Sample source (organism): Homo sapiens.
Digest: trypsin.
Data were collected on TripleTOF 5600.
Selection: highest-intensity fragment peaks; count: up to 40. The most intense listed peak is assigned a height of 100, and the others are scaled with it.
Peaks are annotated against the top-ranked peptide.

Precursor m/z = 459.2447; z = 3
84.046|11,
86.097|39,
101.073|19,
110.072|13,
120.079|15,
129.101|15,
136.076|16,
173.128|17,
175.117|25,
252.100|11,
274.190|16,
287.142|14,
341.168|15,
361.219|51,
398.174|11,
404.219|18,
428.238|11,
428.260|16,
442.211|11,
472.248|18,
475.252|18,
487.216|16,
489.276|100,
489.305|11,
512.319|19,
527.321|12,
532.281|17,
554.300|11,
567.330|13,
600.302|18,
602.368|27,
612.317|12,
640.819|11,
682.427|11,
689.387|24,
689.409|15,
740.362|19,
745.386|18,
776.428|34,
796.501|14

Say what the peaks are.
84.046 is imm E-H2O; 86.097 is imm L/I; 175.117 is y1; 274.190 is y2; 361.219 is y3; 472.248 is y4-NH3; 487.216 is b5; 489.276 is y4; 600.302 is b6; 602.368 is y5; 689.387 is y6; 776.428 is y7

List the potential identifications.
ASQAEISSLQSVR
Probability: 90%
Close rivals: none close

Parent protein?
Golgin subfamily A member 3 (GOLGA3, Q08378), residues 563 to 575.